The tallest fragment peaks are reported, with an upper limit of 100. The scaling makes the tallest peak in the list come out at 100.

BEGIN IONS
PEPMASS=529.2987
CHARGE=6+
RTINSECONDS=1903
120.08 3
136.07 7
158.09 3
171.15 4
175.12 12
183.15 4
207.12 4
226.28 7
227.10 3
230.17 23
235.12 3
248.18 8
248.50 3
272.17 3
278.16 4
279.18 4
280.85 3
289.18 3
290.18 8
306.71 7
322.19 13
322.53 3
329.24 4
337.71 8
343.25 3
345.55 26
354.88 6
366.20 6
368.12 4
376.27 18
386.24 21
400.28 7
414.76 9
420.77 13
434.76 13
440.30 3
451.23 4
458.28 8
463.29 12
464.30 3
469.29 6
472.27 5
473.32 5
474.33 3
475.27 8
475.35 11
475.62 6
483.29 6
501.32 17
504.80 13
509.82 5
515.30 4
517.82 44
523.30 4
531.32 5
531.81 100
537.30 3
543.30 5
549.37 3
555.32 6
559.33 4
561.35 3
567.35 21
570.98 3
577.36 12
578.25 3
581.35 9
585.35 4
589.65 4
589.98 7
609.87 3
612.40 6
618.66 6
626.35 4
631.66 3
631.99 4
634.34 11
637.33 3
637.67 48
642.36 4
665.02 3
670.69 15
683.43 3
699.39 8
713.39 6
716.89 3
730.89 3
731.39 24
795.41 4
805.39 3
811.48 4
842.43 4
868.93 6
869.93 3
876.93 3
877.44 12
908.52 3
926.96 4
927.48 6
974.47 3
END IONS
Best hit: [+229.1629]-VETLRPHVVGSGGNDK[+229.1629]EK[+229.1629]EEFR, 99%
Modified residues: a TMT 6/10/11-plex tag on the N-terminus, a TMT 6/10/11-plex tag on K16 and a TMT 6/10/11-plex tag on K18 | Mass error: +1.0 ppm | Backbone bonds with an ion: 13 of 21 | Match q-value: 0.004 | From protein: Serine/threonine-protein kinase MARK2 (MARK2, Q7KZI7) | Species: Homo sapiens | Neutral mass: 3169.749 Da
Annotated peaks: 120.08 imm F | 158.09 y1-NH3 | 175.12 y1 | 230.17 tag ion | 322.19 y2 | 329.24 b1 | 354.88 b7+++ | 414.76 b5++ | 451.23 y3 | 458.28 b2 | 463.29 b6++ | 523.30 b7-NH3++ | 531.81 b7++ | 559.33 b3 | 581.35 b8++ | 589.65 y11+++ | 589.98 y11+++ isotope | 618.66 y12+++ | 637.67 y13+++ | 670.69 y14+++ | 811.48 b5-NH3 | 927.48 y12++

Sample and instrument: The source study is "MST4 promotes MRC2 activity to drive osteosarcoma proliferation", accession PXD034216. Sample organism: Homo sapiens. The study examines how the kinase MST4 drives osteosarcoma cell proliferation. SaOS-2 osteosarcoma cells overexpressing MST4 were compared with empty-vector control cells (three dish replicates each) by TMT-labelled quantitative proteomics, with follow-up PRM validation and siRNA knockdown of candidate proteins. Conditions of this sample: strain: SaOS-2; material: osteosarcoma cells; tmt mix: MST4 overexpression and empty vector control, three replicates each. The proteins had been digested by trypsin. MS instrument: Orbitrap Fusion | fragmentation: HCD.